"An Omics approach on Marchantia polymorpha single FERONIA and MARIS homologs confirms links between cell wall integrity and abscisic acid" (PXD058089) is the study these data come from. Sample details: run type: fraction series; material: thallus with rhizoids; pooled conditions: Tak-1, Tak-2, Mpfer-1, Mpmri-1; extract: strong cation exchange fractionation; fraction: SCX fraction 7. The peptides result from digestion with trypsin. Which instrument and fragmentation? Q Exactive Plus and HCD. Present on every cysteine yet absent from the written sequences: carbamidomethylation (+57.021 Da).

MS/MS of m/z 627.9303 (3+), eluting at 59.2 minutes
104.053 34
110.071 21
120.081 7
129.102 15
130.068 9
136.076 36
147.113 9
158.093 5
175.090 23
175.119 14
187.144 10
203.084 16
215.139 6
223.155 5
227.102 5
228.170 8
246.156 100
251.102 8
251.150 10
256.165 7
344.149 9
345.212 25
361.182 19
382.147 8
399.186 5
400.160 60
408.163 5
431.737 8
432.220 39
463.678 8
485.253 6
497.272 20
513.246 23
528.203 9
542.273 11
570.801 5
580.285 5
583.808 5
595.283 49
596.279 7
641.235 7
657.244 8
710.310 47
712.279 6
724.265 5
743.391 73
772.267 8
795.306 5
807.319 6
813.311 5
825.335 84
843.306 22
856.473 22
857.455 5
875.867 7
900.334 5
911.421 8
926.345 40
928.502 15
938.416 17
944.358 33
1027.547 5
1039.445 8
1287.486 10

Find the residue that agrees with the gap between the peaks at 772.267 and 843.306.
A difference of 71.039 is observed; it matches alanine (A), residue mass 71.037.

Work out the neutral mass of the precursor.
A neutral mass of 1880.769 Da follows from (m/z − 1.00728) × 3.

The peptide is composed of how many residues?
The peptide is 17 residues long.

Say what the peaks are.
imm. M = 104.053, imm. H = 110.071, imm. Y = 136.076, y_1-NH3 = 158.093, a_2 = 175.090, y_1 = 175.119, internal TL-CO = 187.144, b_2 = 203.084, internal TL = 215.139, y_2 = 246.156, y_3 = 361.182, y_4 = 432.220, b_9-H2O²⁺ = 463.678, b_5 = 528.203, y_5 = 595.283, b_6 = 657.244, y_6 = 710.310, b_7 = 772.267, y_7-H2O = 807.319, y_7 = 825.335, b_8 = 843.306, y_16²⁺ = 875.867, b_9-H2O = 926.345, y_8 = 938.416, b_9 = 944.358, b_12 = 1287.486

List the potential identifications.
MAMGHEDATLDDYADAR (prob. 0.99)

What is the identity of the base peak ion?
The signal at m/z 246.156 corresponds to y_2, namely the last 2 residues (AR), charge 1+.

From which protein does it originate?
Uncharacterized protein (AXG93_2018s1320, A0A176WFB4), residues 645 to 661 (not unique: other genes encoding it, 1).

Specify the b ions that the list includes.
b2, b5, b6, b7, b8, b9 and b12.

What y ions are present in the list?
y1, y2, y3, y4, y5, y6, y7, y8 and y16.